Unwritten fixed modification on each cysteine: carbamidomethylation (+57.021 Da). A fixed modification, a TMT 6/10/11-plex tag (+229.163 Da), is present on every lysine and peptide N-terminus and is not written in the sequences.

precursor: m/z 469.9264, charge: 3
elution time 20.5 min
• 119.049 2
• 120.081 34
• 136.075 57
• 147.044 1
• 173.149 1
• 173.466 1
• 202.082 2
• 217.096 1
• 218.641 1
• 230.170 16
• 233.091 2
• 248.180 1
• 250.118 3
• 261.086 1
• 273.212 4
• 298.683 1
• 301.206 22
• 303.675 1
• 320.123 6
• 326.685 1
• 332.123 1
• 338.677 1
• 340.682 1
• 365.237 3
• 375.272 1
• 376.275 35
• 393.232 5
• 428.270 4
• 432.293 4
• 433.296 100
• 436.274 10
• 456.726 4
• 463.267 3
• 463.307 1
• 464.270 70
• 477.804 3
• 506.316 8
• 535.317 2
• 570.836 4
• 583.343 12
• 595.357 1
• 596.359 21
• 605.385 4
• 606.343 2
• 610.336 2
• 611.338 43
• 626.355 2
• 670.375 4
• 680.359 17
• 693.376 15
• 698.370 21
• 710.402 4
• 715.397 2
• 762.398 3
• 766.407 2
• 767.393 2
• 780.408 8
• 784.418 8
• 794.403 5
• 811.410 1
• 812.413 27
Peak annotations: 376.275 is y1 +K, 433.296 is y2 +G, 596.359 is y3 +Y, 298.683 is y3 2+, 710.402 is y4 +N, 301.206 is b1 +A, 464.270 is b2 +Y, 611.338 is b3 +F, 698.370 is b4 +S, 812.413 is b5 +N, 693.376 is y4-NH3, 780.408 is y5-NH3, 680.359 is b4-H2O, 794.403 is b5-H2O, 273.212 is a1, 436.274 is a2, 583.343 is a3, 670.375 is a4, 784.418 is a5, 202.082 is internal SN, 120.081 is Imm-F, 136.075 is Imm-Y, 230.170 is cleaved tag
Interpretation: AYFSNYGK
Estimated confidence: very high
Mass error: -1.9 ppm
Source protein: Serine-type endopeptidase-like protein (CTHT_0008160, G0RZZ4)
Residues: 353-360
Precursor neutral mass: 1406.757 Da
Order taken from the database: none

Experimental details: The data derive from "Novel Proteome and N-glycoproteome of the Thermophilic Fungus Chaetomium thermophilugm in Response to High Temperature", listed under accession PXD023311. Material from Thermochaetoides thermophila was analysed. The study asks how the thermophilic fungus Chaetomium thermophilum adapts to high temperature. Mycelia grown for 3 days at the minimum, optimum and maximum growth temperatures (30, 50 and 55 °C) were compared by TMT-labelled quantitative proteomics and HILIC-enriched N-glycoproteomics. Recorded for this sample: strain: CGMCC 3.17990; material: mycelium; medium: CCM medium; time: 3 days growth; temperature: 30, 50 and 55 °C mixed in one TMT set; fraction: 5. Cleavage enzyme: trypsin. Instrument: Q Exactive Plus, HCD.